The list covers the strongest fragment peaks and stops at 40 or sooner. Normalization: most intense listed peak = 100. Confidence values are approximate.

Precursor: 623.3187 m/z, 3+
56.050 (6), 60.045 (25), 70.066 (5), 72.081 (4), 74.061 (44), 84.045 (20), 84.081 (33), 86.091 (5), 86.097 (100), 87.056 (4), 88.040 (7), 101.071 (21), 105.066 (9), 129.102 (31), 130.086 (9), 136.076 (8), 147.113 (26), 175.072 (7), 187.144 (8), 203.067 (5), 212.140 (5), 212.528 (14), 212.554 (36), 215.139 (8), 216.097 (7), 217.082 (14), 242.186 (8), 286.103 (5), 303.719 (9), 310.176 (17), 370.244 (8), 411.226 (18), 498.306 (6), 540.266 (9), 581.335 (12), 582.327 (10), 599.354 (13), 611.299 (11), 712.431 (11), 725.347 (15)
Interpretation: KLQQTLTDSQNAETYK
Chance of being right: 99%
Modifications: none
Precursor mass error: +1.0 ppm
Backbone bonds with an ion: 11 of 15
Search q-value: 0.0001
Source protein: Rqc2 homolog RqcH (rqcH, A0ABN9YR85)
Precursor neutral mass: 1866.934 Da
Stretches of unproven order: K1-L2, T7-Q10
Peak identities:
- imm. S, 60.045
- y1^2+, 74.061
- imm. E-H2O, 84.045
- imm. K-NH3, 84.081
- imm. L/I, 86.097
- imm. N, 87.056
- imm. D, 88.040
- imm. Q, 101.071
- y1-H2O, 129.102
- y1-NH3, 130.086
- imm. Y, 136.076
- y1, 147.113
- internal DS-CO, 175.072
- internal TL-CO, 187.144
- internal DS, 203.067
- internal TL, 215.139
- internal SQ, 216.097
- internal TD, 217.082
- b2, 242.186
- y2, 310.176
- b3, 370.244
- y3, 411.226
- b4, 498.306
- y4, 540.266
- b5-H2O, 581.335
- b5-NH3, 582.327
- b5, 599.354
- y5, 611.299
- b6, 712.431
- y6, 725.347

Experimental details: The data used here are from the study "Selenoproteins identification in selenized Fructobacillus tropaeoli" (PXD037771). organism=Fructobacillus tropaeoli. Recorded for this sample: strain: CRL 2034; material: cell-free extract; medium: MRSf; time: 24 h growth; extract: size-exclusion chromatography selenium peak fraction, trypsin digest. The proteins had been digested by trypsin. The fragmentation method was HCD, and the measurements were made on Q Exactive HF.